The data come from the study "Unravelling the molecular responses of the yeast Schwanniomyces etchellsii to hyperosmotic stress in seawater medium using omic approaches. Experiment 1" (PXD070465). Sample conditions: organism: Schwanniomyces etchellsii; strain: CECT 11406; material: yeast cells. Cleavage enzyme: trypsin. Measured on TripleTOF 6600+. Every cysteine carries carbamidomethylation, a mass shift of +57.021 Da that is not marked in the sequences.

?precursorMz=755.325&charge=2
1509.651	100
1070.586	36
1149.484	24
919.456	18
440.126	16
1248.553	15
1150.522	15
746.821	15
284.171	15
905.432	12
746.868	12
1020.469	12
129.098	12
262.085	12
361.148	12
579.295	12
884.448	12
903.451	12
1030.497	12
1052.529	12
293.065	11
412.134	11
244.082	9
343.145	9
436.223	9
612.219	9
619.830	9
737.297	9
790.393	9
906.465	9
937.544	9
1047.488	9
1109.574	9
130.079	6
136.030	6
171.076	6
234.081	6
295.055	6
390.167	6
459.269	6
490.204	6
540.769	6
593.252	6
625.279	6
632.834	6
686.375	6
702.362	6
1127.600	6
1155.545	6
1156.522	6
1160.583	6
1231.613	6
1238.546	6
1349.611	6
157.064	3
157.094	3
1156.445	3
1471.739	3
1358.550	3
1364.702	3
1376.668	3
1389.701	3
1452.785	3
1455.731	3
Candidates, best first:
1) CTVEDFCNSIHK	very high
Intensity explained: 21%
Backbone bonds with an ion: 6 of 11
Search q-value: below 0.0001
Measured neutral mass: 1508.635 Da
Residues whose order the peaks leave open: F6-I10, H11-K12
Peak annotations: {"262.09": "b2", "284.17": "y2", "343.15": "b3-H2O", "361.15": "b3", "490.20": "b4", "746.82": "parent-NH3^2", "905.43": "y7", "1020.47": "y8", "1149.48": "y9", "1248.55": "y10", "1349.61": "y11"}